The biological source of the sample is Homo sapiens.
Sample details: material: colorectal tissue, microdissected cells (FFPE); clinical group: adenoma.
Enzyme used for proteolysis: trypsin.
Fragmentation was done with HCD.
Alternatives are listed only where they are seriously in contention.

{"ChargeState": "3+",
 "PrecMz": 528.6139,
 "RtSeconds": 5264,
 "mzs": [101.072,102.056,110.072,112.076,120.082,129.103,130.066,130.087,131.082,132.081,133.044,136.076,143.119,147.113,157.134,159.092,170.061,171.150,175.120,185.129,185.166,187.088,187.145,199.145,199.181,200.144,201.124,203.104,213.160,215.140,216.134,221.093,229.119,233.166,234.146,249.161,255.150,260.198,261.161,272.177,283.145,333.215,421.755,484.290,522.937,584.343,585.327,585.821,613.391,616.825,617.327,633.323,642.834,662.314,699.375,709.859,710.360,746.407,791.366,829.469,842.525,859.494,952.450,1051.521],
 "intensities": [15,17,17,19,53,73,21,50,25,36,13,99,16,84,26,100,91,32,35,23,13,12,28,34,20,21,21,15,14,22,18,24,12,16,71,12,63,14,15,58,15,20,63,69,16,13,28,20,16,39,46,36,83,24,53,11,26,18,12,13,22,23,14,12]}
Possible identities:
  WLDSDARNPPVVSK (confidence 0.99)
Theoretical neutral mass: 1582.8104 Da
Explained intensity: 35%
Bond coverage: 6 of 13
Protein match: Bifunctional epoxide hydrolase 2 (EPHX2, P34913)
Precursor neutral mass: 1582.820 Da
Stretches of unproven order: D3-D5, A6-V11
What each peak is:
147.113,y1 +K
234.146,y2 +S
333.215,y3 +V
484.290,y9(2+)
642.834,y12(2+) +DSD
699.375,y13(2+) +L
129.103,y1-H2O
130.087,y1-NH3
216.134,y2-H2O
710.360,b13-H2O(2+)
272.177,a2
522.937,precursor-NH3(3+)
159.092,Imm-W